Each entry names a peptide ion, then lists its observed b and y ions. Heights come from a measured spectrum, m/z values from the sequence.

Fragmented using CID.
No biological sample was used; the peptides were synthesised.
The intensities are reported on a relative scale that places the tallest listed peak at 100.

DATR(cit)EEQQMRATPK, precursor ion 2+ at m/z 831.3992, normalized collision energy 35
	244.166 <24> (y2)
	288.119 <10> (b3)
	345.213 <3> (y3)
	416.250 <4> (y4)
	445.204 <2> (b4)
	544.779 <3> (y9++)
	545.727 <2> (b9++)
	572.352 <18> (y5)
	574.247 <8> (b5)
	609.301 <30> (y10++)
	623.778 <4> (b10++)
	659.296 <5> (b11++)
	687.843 <15> (y11++)
	703.392 <23> (y6)
	709.820 <17> (b12++)
	738.367 <17> (y12++)
	758.346 <16> (b13++)
	773.886 <74> (y13++)
	959.509 <39> (y8)
	1088.552 <25> (y9)
	1090.447 <7> (b9)
	1217.594 <43> (y10)
	1246.548 <7> (b10)
	1317.585 <10> (b11)
	1374.679 <5> (y11)
	1418.633 <100> (b12)

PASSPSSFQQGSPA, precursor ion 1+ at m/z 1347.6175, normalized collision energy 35
	527.246 <7> (b6)
	734.347 <3> (y7)
	821.379 <4> (y8)
	889.405 <15> (b9)
	1005.464 <42> (y10)
	1017.464 <33> (b10)
	1074.485 <21> (b11)
	1092.496 <19> (y11)
	1161.517 <100> (b12)
	1179.528 <31> (y12)
	1250.565 <2> (y13)
	1258.570 <5> (b13)

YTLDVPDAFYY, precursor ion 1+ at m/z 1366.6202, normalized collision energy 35
	592.298 <4> (b5)
	775.330 <100> (y6)
	804.377 <2> (b7)
	874.398 <7> (y7)
	875.415 <10> (b8)
	989.425 <2> (y8)
	1022.483 <37> (b9)
	1102.509 <4> (y9)
	1185.546 <38> (b10)

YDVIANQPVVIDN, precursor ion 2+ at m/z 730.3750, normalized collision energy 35
	248.088 <14> (y2)
	279.098 <3> (b2)
	361.172 <33> (y3)
	378.166 <11> (b3)
	460.240 <18> (y4)
	491.250 <12> (b4)
	559.309 <2> (y5)
	562.287 <15> (b5)
	656.361 <100> (y6)
	676.330 <23> (b6)
	784.420 <29> (y7)
	804.389 <62> (b7)
	898.463 <25> (y8)
	969.500 <32> (y9)
	1000.510 <20> (b9)
	1082.584 <20> (y10)
	1099.578 <69> (b10)
	1212.662 <44> (b11)
	1327.689 <7> (b12)

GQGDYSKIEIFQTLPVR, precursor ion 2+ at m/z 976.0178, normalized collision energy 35
	358.136 <1> (b4)
	371.240 <16> (y3)
	484.324 <8> (y4)
	521.199 <4> (b5)
	551.816 <2> (y9++)
	585.372 <12> (y5)
	608.231 <4> (b6)
	672.406 <5> (y11++)
	713.430 <19> (y6)
	715.922 <4> (y12++)
	734.359 <2> (b13++)
	736.326 <8> (b7)
	790.901 <2> (b14++)
	797.454 <20> (y13++)
	849.410 <27> (b8)
	854.967 <8> (y14++)
	860.499 <53> (y7)
	883.478 <18> (y15++)
	947.507 <5> (y16++)
	978.453 <2> (b9)
	1091.537 <18> (b10)
	1102.625 <100> (y9)
	1215.710 <81> (y10)
	1238.605 <9> (b11)
	1343.805 <25> (y11)
	1366.664 <6> (b12)
	1430.837 <26> (y12)
	1467.711 <5> (b13)
	1580.796 <14> (b14)
	1593.900 <5> (y13)
	1765.948 <3> (y15)
	1776.917 <3> (b16)

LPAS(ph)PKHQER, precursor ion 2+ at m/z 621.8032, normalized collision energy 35
	175.119 <2> (y1)
	211.144 <6> (b2)
	282.181 <6> (b3)
	304.162 <8> (y2)
	349.191 <5> (y5++)
	397.717 <17> (y6++)
	432.220 <59> (y3)
	449.180 <1> (b4)
	481.216 <68> (y7++)
	516.735 <100> (y8++)
	534.747 <4> (b9++)
	546.232 <7> (b5)
	565.261 <92> (y9++)
	569.279 <60> (y4)
	674.327 <30> (b6)
	697.374 <2> (y5)
	794.427 <52> (y6)
	961.425 <9> (y7)
	1032.462 <7> (y8)
	1068.487 <34> (b9)